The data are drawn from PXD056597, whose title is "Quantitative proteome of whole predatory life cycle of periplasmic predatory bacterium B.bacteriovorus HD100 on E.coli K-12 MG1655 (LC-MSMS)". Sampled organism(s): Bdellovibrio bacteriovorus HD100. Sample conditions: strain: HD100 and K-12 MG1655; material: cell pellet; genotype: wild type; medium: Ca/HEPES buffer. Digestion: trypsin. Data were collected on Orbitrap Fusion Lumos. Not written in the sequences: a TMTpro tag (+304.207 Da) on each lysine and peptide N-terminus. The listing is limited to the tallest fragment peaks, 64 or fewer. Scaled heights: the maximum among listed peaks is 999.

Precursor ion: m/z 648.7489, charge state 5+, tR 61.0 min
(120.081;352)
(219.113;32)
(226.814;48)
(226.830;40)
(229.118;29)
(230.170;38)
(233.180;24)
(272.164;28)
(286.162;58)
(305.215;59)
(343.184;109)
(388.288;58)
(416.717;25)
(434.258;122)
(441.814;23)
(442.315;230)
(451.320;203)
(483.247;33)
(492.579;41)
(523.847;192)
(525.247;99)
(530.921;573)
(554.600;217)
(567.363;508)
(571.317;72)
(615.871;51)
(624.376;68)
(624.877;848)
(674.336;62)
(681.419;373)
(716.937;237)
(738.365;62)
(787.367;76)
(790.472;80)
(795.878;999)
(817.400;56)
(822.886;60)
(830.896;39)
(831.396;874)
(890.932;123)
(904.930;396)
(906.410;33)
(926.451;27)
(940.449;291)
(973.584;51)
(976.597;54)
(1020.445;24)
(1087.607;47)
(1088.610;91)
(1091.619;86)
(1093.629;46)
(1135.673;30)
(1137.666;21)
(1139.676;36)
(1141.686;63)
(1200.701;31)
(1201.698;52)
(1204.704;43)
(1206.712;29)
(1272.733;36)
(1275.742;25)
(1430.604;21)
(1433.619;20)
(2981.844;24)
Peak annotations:
120.081: immonium F
286.162: b2²⁺
305.215: whole tag
343.184: b3²⁺
416.717: b4²⁺
434.258: b1
442.315: y2²⁺
451.320: y1
523.847: y3²⁺
567.363: y4²⁺
571.317: b2
615.871: y5-H2O²⁺
624.877: y5²⁺
681.419: y6²⁺
716.937: y7²⁺
790.472: y8²⁺
Putative IDs:
1) EHNFTREQQDAFAIDSYKK | 0.99
Error: -3.4 ppm
Intensity explained: 40%
Bonds covered: 12 of 18
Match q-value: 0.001
Protein: Acetyl-CoA acetyltransferase (AZI85_09435, A0A150WDL8)
Location: 167-185
Stretches of unproven order: T5-A11